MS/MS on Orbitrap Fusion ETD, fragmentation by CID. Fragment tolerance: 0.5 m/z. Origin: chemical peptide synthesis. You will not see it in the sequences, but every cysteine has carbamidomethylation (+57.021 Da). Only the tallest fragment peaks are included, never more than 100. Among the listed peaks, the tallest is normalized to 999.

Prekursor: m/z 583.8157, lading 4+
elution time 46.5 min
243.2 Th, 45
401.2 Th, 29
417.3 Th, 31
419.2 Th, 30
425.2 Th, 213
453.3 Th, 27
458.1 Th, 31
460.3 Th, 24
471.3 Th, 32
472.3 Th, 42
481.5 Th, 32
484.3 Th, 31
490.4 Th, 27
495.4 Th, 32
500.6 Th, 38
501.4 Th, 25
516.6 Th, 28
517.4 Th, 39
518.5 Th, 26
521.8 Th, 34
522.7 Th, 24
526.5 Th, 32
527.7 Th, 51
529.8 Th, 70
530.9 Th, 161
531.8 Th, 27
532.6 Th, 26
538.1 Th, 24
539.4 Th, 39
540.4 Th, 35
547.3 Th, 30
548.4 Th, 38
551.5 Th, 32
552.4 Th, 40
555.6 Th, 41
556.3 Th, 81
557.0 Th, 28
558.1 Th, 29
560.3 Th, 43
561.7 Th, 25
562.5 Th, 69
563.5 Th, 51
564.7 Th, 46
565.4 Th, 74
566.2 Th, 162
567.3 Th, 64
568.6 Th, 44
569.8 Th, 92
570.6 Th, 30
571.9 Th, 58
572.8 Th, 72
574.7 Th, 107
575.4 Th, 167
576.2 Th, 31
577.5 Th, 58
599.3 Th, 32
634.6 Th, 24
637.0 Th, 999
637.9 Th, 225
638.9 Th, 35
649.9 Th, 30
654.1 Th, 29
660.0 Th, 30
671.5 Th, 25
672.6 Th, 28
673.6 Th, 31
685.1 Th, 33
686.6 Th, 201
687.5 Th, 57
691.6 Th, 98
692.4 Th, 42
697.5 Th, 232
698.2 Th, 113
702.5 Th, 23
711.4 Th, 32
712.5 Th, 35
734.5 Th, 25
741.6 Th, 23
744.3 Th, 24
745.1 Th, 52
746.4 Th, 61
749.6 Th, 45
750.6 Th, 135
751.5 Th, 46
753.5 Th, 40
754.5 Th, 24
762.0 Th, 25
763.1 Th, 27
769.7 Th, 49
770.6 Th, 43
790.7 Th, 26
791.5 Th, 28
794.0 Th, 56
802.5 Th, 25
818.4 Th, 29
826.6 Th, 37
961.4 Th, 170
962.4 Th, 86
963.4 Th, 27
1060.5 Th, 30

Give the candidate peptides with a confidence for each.
* LELGADFSQVPSVDHVLHQLK: 0.99

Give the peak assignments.
637.0 (y11++) | 697.5 (y19+++) | 425.2 (y11+++) | 686.6 (y12++) | 961.4 (b9) | 530.9 (b10++) | 750.6 (y13++) | 962.4 (b9 M+1) | 746.4 (b7) | 599.3 (b6) | 484.3 (b5) | 1060.5 (b10)

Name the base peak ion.
For m/z 637.0, the assignment is y11++: the last 11 residues (PSVDHVLHQLK), charge 2+.